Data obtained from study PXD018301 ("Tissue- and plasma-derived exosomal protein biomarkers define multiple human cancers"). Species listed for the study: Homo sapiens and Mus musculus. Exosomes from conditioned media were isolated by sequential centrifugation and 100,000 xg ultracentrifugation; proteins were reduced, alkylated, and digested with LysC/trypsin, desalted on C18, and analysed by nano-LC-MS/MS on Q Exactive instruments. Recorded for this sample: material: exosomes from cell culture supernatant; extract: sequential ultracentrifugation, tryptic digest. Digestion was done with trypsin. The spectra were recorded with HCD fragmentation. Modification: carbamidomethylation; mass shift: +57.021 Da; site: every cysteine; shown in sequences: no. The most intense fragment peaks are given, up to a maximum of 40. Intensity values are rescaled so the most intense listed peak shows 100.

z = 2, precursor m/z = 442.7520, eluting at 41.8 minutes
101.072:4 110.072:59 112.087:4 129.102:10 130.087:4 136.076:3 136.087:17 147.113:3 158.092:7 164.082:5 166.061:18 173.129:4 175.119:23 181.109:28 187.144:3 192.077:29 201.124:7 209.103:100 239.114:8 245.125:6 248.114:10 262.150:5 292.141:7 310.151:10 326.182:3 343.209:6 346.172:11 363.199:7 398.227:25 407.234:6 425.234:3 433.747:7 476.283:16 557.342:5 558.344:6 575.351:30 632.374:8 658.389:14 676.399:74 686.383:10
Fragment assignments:
y1	175.119
y2	262.150
y3	363.199
y4	476.283
y5	575.351
y6	676.399
y7++	407.234
b2	209.103
b3	310.151
y1-NH3	158.092
y2-NH3	245.125
y3-NH3	346.172
y5-H2O	557.342
y6-H2O	658.389
y7-H2O++	398.227
b3-H2O	292.141
a2	181.109
prec-H2O++	433.747
int. TV-CO	173.129
int. TV	201.124
int. HT	239.114
imm H	110.072
imm R-NH3	112.087
Proposed peptide: AHTVITSR
Match confidence: 99%
Runners-up: nothing close
Modifications: none
Chemical formula: C37H65N13O12
Matched intensity: 77%
Organism: Bos taurus
Measured neutral mass: 883.489 Da